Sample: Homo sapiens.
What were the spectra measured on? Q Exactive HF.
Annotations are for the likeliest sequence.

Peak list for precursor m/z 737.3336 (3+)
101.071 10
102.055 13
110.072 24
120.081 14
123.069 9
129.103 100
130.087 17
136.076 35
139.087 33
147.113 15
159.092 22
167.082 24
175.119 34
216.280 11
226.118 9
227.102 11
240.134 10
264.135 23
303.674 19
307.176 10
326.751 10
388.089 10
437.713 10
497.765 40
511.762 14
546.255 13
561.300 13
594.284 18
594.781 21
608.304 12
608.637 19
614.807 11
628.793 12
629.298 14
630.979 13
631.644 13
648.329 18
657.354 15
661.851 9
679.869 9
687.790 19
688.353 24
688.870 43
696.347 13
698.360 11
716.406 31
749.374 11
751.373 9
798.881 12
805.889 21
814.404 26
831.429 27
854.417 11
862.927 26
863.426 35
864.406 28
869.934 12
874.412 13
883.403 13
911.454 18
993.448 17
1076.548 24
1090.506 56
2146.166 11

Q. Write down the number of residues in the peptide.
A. Number of residues: 20.

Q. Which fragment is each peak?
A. 175.119 (y1), 561.300 (y5), 648.329 (y6), 749.374 (y7), 864.406 (y8), 993.448 (y9), 1090.506 (y10), 594.284 (y11²⁺), 688.353 (b6), 628.793 (y12-H3PO4²⁺), 511.762 (b10-H3PO4²⁺), 102.055 (imm E), 594.781 (y11²⁺ isotope), 629.298 (y12-H3PO4²⁺ isotope)

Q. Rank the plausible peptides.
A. DTTKLEPAS[+79.9663]PPEDTSAEVSR
Assignment confidence: 99%
Could also be: none found

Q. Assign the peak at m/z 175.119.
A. The peak at m/z 175.119 comes from y1, that is, the last residue (R), charge 1+.

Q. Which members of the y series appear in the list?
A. y1, y5, y6, y7, y8, y9, y10 and y11.

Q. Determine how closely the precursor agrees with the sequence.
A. Calculation gives m/z 737.3335, hence an error of +0.1 ppm.